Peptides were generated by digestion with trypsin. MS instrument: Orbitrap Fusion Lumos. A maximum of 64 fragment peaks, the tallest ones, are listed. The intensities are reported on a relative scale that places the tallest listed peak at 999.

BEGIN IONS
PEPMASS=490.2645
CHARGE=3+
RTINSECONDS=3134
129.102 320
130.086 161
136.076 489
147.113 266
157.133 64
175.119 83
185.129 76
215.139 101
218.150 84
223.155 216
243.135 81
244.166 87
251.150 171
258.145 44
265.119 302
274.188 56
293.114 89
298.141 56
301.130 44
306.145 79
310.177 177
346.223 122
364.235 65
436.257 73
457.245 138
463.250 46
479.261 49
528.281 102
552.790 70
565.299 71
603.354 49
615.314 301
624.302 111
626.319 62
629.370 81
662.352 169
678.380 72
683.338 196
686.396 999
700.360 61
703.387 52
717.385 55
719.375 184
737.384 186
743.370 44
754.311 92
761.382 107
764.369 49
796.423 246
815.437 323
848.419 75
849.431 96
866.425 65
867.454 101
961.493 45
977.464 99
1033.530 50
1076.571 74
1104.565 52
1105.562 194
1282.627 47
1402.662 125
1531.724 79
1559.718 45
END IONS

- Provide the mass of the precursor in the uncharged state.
  1467.772 Da, calculated as (m/z − 1.00728) × 3.

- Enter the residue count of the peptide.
  The peptide has 13 residues.

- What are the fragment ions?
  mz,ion
147.113,y1+
218.150,y2+
436.257,y4+
565.299,y5+
662.352,y6+
719.375,y7+
848.419,y8+
977.464,y9+
1105.562,y10+
251.150,b2+
364.235,b3+
1033.530,b9+
1104.565,b10+
552.790,b10++
626.319,b11++
129.102,y1-H2O+
130.086,y1-NH3+
346.223,b3-H2O+
223.155,a2+
1076.571,a10+
298.141,internal-PEA

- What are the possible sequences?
    HILKEEGPEAFAK	99%

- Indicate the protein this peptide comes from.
  Pyruvate carboxylase (g.39773, A0A1B6F4U0, Cuerna arida), residues 409 to 421; the same sequence is also encoded elsewhere (other genes: 1).

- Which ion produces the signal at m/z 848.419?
  mz=848.419; ion=y8+; description=the last 8 residues (EGPEAFAK), charge 1+

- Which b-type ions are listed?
  b2, b3, b9, b10 and b11.

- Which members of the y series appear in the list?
  y1, y2, y4, y5, y6, y7, y8, y9 and y10.